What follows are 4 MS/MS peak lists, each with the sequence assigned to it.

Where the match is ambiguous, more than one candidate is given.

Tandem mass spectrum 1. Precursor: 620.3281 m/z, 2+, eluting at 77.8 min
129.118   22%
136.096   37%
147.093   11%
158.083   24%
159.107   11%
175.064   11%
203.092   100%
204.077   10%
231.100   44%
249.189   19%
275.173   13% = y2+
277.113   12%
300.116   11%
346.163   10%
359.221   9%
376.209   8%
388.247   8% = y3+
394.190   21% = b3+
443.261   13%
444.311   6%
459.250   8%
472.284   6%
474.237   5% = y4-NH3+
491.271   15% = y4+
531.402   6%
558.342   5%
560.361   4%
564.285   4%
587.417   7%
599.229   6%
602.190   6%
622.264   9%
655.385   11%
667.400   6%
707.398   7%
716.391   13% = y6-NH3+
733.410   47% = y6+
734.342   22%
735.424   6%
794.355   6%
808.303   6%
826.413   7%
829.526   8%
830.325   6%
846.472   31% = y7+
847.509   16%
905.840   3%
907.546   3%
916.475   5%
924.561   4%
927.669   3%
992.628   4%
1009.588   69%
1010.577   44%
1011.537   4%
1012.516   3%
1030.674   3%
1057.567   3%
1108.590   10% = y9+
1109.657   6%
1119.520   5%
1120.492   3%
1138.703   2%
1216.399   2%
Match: MVYLLECLQK, probability 0.99
Elemental formula: C56H94N12O15S2 | Monoisotopic mass: 1238.6403 Da | Species: Mus musculus | Precursor neutral mass: 1238.642 Da

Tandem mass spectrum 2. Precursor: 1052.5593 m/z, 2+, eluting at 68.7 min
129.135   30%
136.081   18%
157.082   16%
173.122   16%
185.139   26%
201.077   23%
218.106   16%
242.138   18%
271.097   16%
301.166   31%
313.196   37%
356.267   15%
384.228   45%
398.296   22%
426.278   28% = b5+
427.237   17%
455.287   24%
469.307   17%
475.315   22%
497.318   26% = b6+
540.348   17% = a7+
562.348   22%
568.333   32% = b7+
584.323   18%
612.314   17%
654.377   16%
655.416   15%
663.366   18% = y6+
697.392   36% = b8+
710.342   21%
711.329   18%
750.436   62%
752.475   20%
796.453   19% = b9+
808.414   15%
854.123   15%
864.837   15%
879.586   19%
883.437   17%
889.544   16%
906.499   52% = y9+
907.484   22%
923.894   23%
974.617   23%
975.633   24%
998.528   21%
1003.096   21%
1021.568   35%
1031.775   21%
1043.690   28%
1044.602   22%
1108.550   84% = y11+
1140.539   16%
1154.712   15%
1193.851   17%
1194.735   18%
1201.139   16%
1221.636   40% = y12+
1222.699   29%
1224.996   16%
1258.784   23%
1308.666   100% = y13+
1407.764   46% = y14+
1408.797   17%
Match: AILGAAAEVSLSDGVSTSSLQK, probability 0.90
Elemental formula: C89H154N24O34 | Monoisotopic mass: 2103.1059 Da | Species: Mus musculus | Precursor neutral mass: 2103.104 Da

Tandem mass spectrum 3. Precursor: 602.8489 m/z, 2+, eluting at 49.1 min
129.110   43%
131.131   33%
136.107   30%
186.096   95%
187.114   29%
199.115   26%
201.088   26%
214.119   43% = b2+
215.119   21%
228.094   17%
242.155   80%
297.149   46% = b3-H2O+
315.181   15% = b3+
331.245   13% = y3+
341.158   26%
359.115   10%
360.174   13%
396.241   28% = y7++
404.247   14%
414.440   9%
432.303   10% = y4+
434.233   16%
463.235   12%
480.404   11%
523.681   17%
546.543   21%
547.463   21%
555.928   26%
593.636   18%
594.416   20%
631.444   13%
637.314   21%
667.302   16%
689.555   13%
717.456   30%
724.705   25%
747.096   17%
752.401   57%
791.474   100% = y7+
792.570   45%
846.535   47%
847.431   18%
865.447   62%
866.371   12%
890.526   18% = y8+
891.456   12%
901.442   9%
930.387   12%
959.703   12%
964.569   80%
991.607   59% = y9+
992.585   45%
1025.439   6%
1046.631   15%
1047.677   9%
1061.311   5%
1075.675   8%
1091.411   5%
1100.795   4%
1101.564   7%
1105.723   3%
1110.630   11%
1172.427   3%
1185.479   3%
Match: NVTVPVYTALK, probability 0.90
Elemental formula: C56H93N13O16 | Monoisotopic mass: 1203.6863 Da | Species: Mus musculus | Precursor neutral mass: 1203.683 Da

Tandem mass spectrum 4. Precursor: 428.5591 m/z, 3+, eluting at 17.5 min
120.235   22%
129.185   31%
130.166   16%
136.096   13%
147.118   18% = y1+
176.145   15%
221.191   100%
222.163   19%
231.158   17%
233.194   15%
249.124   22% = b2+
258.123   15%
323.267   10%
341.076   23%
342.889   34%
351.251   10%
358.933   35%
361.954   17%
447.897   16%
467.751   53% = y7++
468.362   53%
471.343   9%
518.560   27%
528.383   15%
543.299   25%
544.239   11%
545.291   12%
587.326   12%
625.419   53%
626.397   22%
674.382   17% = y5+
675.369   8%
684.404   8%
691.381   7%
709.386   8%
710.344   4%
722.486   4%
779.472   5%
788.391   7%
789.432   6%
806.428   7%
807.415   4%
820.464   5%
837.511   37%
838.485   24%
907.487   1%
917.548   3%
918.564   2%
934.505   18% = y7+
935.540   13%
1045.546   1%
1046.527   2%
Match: TFTPYERLEK, probability 0.90
Elemental formula: C59H90N14O18 | Monoisotopic mass: 1282.6558 Da | Species: Mus musculus | Precursor neutral mass: 1282.655 Da

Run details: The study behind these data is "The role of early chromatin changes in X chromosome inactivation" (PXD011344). Organism of origin: Mus musculus. Peptides were produced with trypsin as the protease. Mass spectrometer: Orbitrap Fusion. Fragmentation method: HCD.